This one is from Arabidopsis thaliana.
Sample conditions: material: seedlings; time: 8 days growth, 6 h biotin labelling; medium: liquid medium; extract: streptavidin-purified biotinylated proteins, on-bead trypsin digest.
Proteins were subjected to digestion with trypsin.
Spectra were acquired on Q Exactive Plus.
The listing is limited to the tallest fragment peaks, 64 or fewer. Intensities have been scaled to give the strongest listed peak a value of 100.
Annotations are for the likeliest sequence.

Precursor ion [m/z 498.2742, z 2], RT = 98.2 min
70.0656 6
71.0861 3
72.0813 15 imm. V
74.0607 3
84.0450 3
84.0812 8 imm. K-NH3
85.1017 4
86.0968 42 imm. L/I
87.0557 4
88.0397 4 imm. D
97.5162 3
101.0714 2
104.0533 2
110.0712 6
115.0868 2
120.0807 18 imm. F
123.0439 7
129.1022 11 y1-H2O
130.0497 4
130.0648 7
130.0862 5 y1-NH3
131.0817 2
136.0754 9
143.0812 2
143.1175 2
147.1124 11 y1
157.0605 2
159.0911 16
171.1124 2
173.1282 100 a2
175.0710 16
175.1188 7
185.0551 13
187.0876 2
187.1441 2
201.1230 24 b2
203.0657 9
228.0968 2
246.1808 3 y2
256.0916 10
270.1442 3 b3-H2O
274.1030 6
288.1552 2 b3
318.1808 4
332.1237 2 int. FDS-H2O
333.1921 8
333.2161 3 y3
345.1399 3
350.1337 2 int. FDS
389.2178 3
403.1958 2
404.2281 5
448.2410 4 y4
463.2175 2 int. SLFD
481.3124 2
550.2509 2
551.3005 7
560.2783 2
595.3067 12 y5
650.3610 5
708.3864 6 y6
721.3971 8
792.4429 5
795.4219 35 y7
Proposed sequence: SLSLFDSVK
How sure: 99%
Elemental formula: C45H74N10O15
Precursor mass error: +0.3 ppm
Bonds covered: 7 of 8
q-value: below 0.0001
Precursor neutral mass: 994.534 Da
Residues the ladder does not order: S1-L2
Further peaks fit a co-eluting peptide: DSAAVFAWK [z=2] - 203.0657 b2 | 274.1030 b3 | 333.1921 y2 | 345.1399 b4 | 404.2281 y3 | 551.3005 y4 | 650.3610 y5 | 721.3971 y6 | 792.4429 y7